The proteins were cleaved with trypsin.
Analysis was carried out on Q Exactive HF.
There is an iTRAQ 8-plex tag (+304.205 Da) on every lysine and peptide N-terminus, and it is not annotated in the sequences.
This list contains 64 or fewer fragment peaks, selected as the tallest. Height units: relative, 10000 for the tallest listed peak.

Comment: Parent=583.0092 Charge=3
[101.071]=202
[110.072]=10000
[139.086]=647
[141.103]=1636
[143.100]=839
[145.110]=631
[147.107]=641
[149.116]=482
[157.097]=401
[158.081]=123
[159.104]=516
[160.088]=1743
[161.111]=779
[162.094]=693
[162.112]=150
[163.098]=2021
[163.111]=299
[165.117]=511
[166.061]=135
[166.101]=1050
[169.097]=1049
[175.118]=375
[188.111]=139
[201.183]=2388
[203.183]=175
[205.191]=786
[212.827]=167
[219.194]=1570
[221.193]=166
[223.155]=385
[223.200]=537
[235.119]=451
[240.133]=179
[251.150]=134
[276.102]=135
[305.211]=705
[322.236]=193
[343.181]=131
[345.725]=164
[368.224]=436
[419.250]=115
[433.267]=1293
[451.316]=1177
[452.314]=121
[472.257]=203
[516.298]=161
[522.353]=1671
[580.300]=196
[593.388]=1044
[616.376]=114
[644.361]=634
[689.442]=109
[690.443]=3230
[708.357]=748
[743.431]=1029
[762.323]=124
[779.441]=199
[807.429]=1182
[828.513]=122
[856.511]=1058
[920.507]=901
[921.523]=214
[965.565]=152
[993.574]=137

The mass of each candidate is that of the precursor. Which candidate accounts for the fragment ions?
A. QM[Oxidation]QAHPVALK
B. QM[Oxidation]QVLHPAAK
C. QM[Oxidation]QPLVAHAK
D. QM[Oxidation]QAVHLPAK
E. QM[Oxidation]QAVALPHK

B, peptide QM[Oxidation]QVLHPAAK.

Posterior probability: 99%
Fragment matches:
immonium Q: 101.071
immonium H: 110.072
PA-CO internal: 141.103
PA internal: 169.097
LH-CO internal: 223.155
HP internal: 235.119
PAA internal: 240.133
LH internal: 251.150
M[Oxidation]Q internal: 276.102
cleaved tag: 305.211
y4++: 345.725
b1: 433.267
y1: 451.316
y2: 522.353
b2: 580.300
y3: 593.388
b3-CH4SO: 644.361
y4: 690.443
b3: 708.357
b4-CH4SO: 743.431
b4: 807.429
b5-CH4SO: 856.511
b5: 920.507
b6-CH4SO: 993.574